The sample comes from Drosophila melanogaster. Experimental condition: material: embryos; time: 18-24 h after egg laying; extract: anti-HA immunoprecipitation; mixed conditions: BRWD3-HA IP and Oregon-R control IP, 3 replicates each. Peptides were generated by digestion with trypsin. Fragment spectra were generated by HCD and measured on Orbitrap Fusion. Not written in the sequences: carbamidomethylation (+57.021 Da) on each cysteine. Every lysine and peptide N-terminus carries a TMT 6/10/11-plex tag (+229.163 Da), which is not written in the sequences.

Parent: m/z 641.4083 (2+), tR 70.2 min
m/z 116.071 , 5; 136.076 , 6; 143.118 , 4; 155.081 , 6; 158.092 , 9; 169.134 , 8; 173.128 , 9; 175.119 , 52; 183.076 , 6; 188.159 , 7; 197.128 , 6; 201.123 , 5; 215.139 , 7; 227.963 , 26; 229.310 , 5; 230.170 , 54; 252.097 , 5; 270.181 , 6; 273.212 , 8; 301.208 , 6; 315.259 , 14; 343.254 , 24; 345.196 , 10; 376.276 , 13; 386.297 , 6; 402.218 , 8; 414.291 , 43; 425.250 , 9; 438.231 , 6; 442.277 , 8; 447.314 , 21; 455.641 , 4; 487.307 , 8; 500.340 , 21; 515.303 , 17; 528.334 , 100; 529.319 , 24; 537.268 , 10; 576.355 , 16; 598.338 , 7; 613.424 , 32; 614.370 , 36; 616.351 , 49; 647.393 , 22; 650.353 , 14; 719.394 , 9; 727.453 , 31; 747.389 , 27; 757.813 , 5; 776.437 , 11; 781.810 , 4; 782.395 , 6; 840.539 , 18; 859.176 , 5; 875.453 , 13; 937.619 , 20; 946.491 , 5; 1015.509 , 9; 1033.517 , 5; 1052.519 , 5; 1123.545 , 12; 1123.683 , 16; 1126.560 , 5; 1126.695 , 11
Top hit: DGIVLLPVAR (0.99)
Modified residues: only the fixed ones | Calculated monoisotopic mass: 1280.8019 Da | Error: +0.1 ppm | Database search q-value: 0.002
Annotation:
- tag ion, 230.170
- y1, 175.119
- b4, 614.370
- b5, 727.453
- y9, 937.619
- b6, 840.539
- b3, 515.303
- b1, 345.196
- y4-NH3, 425.250
- y1-NH3, 158.092
- b2, 402.218
- a3, 487.307
- y4, 442.277
- internal GIV, 270.181